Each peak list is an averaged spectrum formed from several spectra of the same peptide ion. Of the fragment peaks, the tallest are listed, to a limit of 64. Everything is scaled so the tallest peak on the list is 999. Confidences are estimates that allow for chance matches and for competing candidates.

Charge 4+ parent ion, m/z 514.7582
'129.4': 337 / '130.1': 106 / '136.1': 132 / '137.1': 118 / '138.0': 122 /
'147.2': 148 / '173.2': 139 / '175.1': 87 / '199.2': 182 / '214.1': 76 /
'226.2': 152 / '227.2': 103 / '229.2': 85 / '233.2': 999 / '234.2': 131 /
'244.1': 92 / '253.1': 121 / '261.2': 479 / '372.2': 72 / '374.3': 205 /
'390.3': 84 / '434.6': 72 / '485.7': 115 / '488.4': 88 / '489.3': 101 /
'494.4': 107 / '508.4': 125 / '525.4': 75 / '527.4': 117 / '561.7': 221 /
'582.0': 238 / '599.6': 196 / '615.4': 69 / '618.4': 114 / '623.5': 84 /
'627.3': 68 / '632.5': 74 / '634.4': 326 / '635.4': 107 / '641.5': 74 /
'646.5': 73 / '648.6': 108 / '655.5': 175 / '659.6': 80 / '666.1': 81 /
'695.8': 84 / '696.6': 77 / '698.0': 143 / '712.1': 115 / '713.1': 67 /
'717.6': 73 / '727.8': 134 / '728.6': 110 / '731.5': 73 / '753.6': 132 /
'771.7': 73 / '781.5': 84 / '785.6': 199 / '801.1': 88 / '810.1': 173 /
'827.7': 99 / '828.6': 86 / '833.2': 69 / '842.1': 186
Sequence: LFILDHHDHFM[Oxidation]PYLNK, confident
Elemental formula: C97H138N24O24S
Matched intensity: 36%
Residues the ladder does not order: L1-L4, D5-H6, H7-F10, P12-N15
Matched peaks: 136.1 is immonium Y | 147.2 is y1 | 233.2 is a2 | 261.2 is y2 or b2 | 374.3 is y3 or b3 | 599.6 is y14(3+) or b14(3+) | 634.4 is y5 | 635.4 is y5 13C | 659.6 is y10(2+) | 712.1 is b11(2+) | 781.5 is y6 | 785.6 is y12(2+) | 842.1 is y13(2+) or b13(2+)

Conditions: Source organism: Zea mays. Precursor fragmentation: HCD. Low-resolution MS/MS; allow 0.5 m/z on fragment masses.